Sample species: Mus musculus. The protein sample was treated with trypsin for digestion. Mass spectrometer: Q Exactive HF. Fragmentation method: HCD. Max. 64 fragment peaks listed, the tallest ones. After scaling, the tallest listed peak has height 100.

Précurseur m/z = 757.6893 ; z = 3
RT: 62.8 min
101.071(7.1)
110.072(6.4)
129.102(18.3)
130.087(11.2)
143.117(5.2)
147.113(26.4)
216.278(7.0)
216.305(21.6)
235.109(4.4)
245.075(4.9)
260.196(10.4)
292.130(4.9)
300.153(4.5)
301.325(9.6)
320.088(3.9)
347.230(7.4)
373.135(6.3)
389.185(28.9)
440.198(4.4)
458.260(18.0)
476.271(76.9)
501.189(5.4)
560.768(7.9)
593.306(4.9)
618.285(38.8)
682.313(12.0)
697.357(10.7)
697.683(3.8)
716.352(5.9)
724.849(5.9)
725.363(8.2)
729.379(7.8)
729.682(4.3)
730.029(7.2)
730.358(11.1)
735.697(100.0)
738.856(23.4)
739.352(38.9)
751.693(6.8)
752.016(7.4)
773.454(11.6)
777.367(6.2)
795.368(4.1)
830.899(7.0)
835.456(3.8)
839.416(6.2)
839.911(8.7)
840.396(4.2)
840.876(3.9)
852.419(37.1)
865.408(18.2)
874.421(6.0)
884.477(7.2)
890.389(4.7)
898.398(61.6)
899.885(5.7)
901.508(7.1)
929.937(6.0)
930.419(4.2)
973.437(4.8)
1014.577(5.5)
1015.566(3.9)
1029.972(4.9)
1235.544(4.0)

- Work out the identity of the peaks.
  - 147.11: y1
- 260.20: y2
- 347.23: y3
- 476.27: y4
- 840.88: y15^2
- 777.37: b6
- 389.19: b6^2
- 560.77: b9^2
- 618.29: b10^2
- 682.31: b11^2
- 738.86: b12^2
- 830.90: b14^2
- 898.40: b15^2
- 129.10: y1-18
- 130.09: y1-17
- 458.26: y4-18
- 751.69: precursor-18^3
- 752.02: precursor-17^3
- 235.11: internal YA
- 245.08: internal ED
- 300.15: internal ADL
- 320.09: internal PSC[Dioxidation]
- 373.14: internal EDQ
- 101.07: immonium Q
- 739.35: b12^2 M+1

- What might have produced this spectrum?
  1. DRRYADLTEDQLPSC[Dioxidation]ESLK	0.90

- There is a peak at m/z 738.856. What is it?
  m/z 738.856 is due to b12^2, that is, the first 12 residues (DRRYADLTEDQL), charge 2+.